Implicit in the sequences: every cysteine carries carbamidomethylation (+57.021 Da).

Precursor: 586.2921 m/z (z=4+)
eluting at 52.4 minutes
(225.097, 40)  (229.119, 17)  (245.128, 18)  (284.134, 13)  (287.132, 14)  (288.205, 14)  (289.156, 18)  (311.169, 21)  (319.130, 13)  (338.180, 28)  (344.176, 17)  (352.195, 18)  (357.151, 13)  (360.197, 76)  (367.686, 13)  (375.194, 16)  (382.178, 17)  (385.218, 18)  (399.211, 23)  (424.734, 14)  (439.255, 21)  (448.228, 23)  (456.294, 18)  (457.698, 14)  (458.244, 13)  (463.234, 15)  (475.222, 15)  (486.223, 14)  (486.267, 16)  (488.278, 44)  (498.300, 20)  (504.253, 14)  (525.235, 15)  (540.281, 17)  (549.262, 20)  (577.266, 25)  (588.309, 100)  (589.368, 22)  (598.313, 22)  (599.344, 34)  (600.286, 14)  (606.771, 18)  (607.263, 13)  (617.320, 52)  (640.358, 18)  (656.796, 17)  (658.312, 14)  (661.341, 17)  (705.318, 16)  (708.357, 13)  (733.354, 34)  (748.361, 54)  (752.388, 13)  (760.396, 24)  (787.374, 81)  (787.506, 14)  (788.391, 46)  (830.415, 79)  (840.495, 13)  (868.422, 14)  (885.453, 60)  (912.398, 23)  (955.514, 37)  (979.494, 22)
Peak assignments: b2 225.097, b6-H2O++ 289.156, b3 338.180, y3 375.194, y4 488.278, b10++ 525.235, y5-NH3 600.286, b11++ 606.771, y5 617.320, y6 748.361, y20+++ 752.388, b9 912.398
Candidates, best first:
1. SHIVTGDDSHYVAVIMELEAR: very strong, 99%
Modified residues: none
Molecular formula: C101H160N28O34S
Precursor error: +0.9 ppm
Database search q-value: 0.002
Observed mass: 2341.139 Da

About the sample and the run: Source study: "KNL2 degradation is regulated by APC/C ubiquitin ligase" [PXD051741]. The sample under study is from Arabidopsis thaliana. Sample conditions: extract: IgG bead affinity purification, in-gel tryptic digest. Protein digestion was performed with trypsin. Data were collected on maXis.